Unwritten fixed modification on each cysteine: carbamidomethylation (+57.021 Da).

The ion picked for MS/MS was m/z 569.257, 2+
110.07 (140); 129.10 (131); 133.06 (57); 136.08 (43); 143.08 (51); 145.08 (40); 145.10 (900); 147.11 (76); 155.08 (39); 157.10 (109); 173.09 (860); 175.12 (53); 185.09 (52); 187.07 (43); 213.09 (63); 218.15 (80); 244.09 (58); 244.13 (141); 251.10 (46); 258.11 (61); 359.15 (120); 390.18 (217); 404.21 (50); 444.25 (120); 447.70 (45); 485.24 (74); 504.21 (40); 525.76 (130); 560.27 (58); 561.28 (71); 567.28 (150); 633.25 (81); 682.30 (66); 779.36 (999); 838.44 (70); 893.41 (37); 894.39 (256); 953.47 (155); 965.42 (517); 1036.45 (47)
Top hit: TAADPDYQEK (99%)
Modifications: none | Chemical formula: C48H72N12O20 | Calculated monoisotopic mass: 1136.4986 Da | Backbone bonds with an ion: 8 of 9 | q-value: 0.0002 | From protein: Polyadenylate-binding protein-interacting protein 1 (Paip1, Q8VE62) | Neutral mass: 1136.499 Da | Cleavage: one end was not made by the enzyme | Order not fixed by the main ion series: Q8-E9
Labelled peaks:
147.11,y1 +K
404.21,y3 +QE
567.28,y4 +Y
682.30,y5 +D
779.36,y6 +P
390.18,y6++
894.39,y7 +D
447.70,y7++
965.42,y8 +A
1036.45,y9 +A
173.09,b2 +TA
244.13,b3 +A
359.15,b4 +D
129.10,y1-H2O
155.08,b2-H2O
145.10,a2
143.08,internal AA
185.09,internal DP-CO
187.07,internal AD
213.09,internal DP
258.11,internal QE
504.21,internal PDYQ
633.25,internal PDYQE
136.08,immonium Y

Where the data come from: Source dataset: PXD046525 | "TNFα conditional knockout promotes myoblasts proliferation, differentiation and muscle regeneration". The sample originates from Mus musculus. Protease used: trypsin. The instrument in this experiment was Orbitrap Exploris 480; ions were fragmented by HCD.